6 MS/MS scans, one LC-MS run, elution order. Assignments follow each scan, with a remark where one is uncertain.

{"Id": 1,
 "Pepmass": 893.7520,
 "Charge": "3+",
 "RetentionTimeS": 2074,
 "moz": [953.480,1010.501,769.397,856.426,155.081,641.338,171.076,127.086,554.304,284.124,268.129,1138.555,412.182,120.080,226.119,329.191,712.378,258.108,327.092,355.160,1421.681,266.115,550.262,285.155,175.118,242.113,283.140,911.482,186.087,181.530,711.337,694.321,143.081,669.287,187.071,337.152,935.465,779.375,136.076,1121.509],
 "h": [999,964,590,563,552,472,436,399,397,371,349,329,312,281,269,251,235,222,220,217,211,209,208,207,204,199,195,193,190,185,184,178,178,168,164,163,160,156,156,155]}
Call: GFSGLQGPP(ox)GSP(ox)GSPGEQGPSGASGPAGPR
Reliability: 35%
Other candidates: anything else, 65%
Fragment assignments: imm. F (120.08), int(GP-CO) (127.09), int(P(ox)G-CO) (143.08), int(GP) (155.08), int(P(ox)G) (171.08), y1 (175.12), int(QG) (186.09), int(GE) (187.07), int(GPA) (226.12), int(GSP) (242.11), int(EQ) (258.11), int(PGE-H2O) (266.12), int(GPP(ox)) (268.13), int(QGP) (283.14), int(PGE) (284.12), y3 (329.19), int(PP(ox)GS) (355.16), int(PGEQ) (412.18), y6 (554.30), y7 (641.34), y16 2+ (711.34), y8 (712.38), y9 (769.40), y10 (856.43), y11-H2O (935.47), y11 (953.48), y12 (1010.50), y13 (1138.56), y16 (1421.68)

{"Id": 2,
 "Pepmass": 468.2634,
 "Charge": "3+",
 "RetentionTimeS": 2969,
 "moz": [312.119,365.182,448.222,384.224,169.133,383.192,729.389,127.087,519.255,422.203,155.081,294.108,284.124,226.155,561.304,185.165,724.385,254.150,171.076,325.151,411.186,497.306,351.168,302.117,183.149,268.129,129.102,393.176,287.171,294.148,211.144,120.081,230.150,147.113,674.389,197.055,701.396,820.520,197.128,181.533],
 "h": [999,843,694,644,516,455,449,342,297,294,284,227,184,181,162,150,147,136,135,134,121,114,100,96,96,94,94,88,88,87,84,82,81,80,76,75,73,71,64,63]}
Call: no reliable match

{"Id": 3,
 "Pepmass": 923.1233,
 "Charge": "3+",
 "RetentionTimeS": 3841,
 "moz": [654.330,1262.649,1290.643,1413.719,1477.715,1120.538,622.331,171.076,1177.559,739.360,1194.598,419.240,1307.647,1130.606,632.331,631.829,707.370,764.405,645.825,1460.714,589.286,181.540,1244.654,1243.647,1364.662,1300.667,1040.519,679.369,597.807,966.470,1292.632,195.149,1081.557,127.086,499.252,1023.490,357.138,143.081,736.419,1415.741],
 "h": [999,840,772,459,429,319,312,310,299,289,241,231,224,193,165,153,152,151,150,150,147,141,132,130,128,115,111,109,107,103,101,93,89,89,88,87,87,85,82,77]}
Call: GPP(ox)GRP(ox)GLP(ox)GADGLP(ox)GP(ox)P(ox)GTMLM(ox)LPFR
Reliability: 10%
Other candidates: GP(ox)P(ox)GRPGLP(ox)GADGLP(ox)GP(ox)P(ox)GTMLM(ox)LPFR, 10%; GP(ox)PGRP(ox)GLP(ox)GADGLP(ox)GP(ox)P(ox)GTMLM(ox)LPFR, 10%; anything else, 70%
Fragment assignments (best match): a2 (127.09), int(P(ox)G-CO) (143.08), int(P(ox)G) (171.08), int(P(ox)GAD) (357.14), y3 (419.24), b13 2+ (589.29), y10 2+ (597.81), y11-CH4SO 2+ (622.33), b14 2+ (645.83), y11 2+ (654.33), y5 (679.37), y13 2+ (739.36), b8 (764.41), y9 (1081.56), b12 (1120.54), y10-CH4SO (1130.61), b13 (1177.56), y10 (1194.60), y11-CH4SO (1243.65), y11-CH4SO M+1 (1244.65), a14 (1262.65), b14 (1290.64), y12-CH4SO (1300.67), y11 (1307.65), y12 (1364.66), y13-CH4SO (1413.72), b16 (1460.71), y13 (1477.72)

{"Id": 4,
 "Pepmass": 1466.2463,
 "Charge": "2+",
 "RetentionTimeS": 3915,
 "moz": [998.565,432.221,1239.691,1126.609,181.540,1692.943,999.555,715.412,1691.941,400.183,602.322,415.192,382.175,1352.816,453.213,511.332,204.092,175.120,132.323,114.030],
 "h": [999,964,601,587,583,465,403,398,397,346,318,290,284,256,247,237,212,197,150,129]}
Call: GPSGEP(ox)GTAGAP(ox)GTAGPQGLLGAP(ox)GILGLP(ox)GSR
Reliability: 35%
Other candidates: anything else, 65%
Fragment assignments: y1 (175.12), int(P(ox)GTAG) (400.18), y4-NH3 (415.19), y4 (432.22), y6 (602.32), y7 (715.41), y10 (998.57), y12 (1126.61), y13 (1239.69), y14 (1352.82), y18 (1691.94), y18 M+1 (1692.94)

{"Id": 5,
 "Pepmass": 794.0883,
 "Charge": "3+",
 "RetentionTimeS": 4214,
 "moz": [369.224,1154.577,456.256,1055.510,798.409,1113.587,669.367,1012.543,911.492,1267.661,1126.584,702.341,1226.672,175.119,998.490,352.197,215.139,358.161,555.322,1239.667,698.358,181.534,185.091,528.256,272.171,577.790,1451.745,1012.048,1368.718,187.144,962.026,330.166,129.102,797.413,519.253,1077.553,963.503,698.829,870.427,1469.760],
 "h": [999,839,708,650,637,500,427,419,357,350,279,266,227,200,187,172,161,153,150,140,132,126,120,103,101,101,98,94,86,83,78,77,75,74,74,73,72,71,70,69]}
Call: (fo)-DTLTSRPAQGVITTLENVSPPR
Reliability: 45%
Other candidates: DT(fo)LTSRPAQGVITTLENVSPPR, 25%; anything else, 30%
Fragment assignments (best match): y1 (175.12), int(SP) (185.09), int(TL-CO) (187.14), int(TL) (215.14), y2 (272.17), a3 (330.17), y3-NH3 (352.20), b3 (358.16), y3 (369.22), y4 (456.26), b10-H2O 2+ (519.25), b10 2+ (528.26), y5 (555.32), b11 2+ (577.79), y6 (669.37), b6 (702.34), y7 (798.41), b8 (870.43), y8 (911.49), b9 (998.49), y19 2+ (1012.05), y9 (1012.54), b10 (1055.51), y10 (1113.59), a11 (1126.58), b11 (1154.58), y11 (1226.67), a12 (1239.67), b12 (1267.66), b13 (1368.72), b14-H2O (1451.75), b14 (1469.76)

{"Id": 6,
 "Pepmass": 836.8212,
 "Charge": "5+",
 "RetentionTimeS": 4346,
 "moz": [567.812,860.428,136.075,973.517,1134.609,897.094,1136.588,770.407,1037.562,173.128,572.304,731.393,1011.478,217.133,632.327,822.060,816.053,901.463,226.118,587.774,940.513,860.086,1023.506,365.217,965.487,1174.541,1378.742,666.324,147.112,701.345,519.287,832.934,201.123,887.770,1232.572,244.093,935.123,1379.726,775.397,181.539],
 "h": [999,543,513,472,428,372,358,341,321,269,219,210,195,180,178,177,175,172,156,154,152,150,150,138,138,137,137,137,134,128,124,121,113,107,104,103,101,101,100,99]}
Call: EAPRPDYLLRPC(cam)PVHQN(deam)GMSSGPQLPFPPGLPTPDNVK
Reliability: 75%
Other candidates: anything else, 25%
Fragment assignments: imm. Y (136.08), y1 (147.11), int(PQ) (226.12), int(QN(deam)) (244.09), int(PPGL) (365.22), y10 2+ (519.29), y11 2+ (567.81), y5 (572.30), b6 (666.32), b18 3+ (701.35), y7 (770.41), b22 3+ (822.06), b14 2+ (832.93), b24 3+ (897.09), b15 2+ (901.46), y9 (940.51), b16 2+ (965.49), y10 (1037.56), y11 (1134.61), b22 2+ (1232.57), y13 (1378.74)

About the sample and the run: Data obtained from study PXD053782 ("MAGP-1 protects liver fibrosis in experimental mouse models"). This one is from Mus musculus. Liver decellularized with NaCl then SDS and acetone wash; reduced, alkylated, PNGase F deglycosylated, digested with Lys-C and trypsin, C18 desalted; nanoLC on C18 column, Orbitrap Eclipse with FAIMS, label-free DDA with HCD. Recorded for this sample: material: liver extracellular matrix scaffold; genotype: wild type (Mfap2+/+ littermate); treatment: carbon tetrachloride (CCl4) injection; time: 8 weeks of CCl4; extract: decellularized insoluble matrix, in-solution digest. The peptides result from digestion with trypsin. Fragmentation method: HCD.